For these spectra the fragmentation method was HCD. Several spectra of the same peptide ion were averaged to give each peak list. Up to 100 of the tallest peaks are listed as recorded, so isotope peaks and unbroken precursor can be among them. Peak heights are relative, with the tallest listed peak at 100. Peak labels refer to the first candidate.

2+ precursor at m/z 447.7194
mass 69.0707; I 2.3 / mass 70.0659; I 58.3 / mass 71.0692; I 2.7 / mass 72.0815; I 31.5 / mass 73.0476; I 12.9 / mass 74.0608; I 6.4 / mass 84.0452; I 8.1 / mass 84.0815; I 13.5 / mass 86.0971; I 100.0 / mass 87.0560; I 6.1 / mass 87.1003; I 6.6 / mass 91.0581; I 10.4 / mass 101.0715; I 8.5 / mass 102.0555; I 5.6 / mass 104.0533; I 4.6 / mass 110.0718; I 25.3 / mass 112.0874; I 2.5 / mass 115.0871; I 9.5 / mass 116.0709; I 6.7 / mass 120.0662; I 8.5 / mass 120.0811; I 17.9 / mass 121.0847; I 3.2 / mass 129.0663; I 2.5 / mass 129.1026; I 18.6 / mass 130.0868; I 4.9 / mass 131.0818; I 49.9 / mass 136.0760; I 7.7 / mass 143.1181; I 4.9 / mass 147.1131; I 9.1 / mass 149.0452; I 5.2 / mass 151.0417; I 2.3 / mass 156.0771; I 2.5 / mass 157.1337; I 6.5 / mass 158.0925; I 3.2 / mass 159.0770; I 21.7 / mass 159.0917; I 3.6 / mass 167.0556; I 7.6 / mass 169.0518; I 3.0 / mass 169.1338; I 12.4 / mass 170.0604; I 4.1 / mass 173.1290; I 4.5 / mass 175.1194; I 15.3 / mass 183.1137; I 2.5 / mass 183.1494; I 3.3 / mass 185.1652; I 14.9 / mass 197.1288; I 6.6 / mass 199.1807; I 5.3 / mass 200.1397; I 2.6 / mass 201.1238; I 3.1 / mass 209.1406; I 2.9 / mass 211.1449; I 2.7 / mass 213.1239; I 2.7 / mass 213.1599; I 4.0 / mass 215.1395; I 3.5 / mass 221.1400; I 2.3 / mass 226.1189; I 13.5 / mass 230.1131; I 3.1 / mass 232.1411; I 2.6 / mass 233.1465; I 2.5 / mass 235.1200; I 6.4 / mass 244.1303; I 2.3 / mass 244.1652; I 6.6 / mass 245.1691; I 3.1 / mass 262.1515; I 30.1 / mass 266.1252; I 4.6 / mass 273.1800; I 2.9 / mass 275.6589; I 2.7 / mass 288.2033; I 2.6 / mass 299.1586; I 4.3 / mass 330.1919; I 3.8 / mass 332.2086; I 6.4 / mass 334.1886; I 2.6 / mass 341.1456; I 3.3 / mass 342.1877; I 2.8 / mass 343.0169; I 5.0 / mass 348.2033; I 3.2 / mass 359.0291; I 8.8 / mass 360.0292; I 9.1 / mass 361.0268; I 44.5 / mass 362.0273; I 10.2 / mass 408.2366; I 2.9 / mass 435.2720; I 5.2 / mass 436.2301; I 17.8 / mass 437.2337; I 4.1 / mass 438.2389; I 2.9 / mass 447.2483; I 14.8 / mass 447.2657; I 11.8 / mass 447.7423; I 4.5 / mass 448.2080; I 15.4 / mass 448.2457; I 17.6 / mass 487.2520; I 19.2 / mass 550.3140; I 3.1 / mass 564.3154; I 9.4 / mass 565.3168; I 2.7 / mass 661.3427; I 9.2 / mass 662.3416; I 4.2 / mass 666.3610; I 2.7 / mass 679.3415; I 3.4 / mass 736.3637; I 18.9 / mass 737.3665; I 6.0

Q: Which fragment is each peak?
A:
  84.0452 immonium E-H2O
  86.0971 immonium L/I
  87.1003 immonium L/I M+1
  102.0555 immonium E
  112.0874 immonium R-NH3
  120.0811 immonium F
  121.0847 immonium F M+1
  131.0818 a2
  158.0925 y1-NH3
  159.0770 b2
  175.1194 y1
  288.2033 y2
  435.2720 y3
  564.3154 y4
  565.3168 y4 M+1
  679.3415 y5
  736.3637 y6
  737.3665 y6 M+1

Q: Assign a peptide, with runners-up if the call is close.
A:
1) SAGDEFLR [99%]